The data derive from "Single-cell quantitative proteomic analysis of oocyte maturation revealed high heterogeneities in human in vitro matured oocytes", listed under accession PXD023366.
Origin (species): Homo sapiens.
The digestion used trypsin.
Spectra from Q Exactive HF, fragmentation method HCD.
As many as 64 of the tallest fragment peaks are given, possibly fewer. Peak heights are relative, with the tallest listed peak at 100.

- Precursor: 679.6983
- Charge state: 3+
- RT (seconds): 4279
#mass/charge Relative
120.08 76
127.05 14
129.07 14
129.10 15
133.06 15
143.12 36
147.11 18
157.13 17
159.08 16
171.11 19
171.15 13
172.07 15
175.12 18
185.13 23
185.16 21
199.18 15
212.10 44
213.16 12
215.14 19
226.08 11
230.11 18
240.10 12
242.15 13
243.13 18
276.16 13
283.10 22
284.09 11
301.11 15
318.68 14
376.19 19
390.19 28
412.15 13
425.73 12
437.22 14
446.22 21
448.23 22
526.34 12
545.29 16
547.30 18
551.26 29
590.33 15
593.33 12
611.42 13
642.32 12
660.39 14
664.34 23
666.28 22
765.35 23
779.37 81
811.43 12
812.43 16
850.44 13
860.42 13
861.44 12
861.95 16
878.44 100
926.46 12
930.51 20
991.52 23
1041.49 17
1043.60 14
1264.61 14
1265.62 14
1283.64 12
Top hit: ASAALQLVHEDEILVGLCR (very strong, 99%)
Cleavages seen: 9 of 18 | Protein match: NACHT, LRR and PYD domains-containing protein 11 (NLRP11, P59045) | Residues: 319-337 | Protein's organism: Homo sapiens | Neutral mass: 2036.073 Da
Assignments: b2 (159.08), y1 (175.12), b3-H2O (212.10), b3 (230.11), y4 (448.23), y5 (547.30), y11 2+ (642.32), y6 (660.39), y14 2+ (812.43), b12 (1264.61), b12 isotope (1265.62), y11 (1283.64)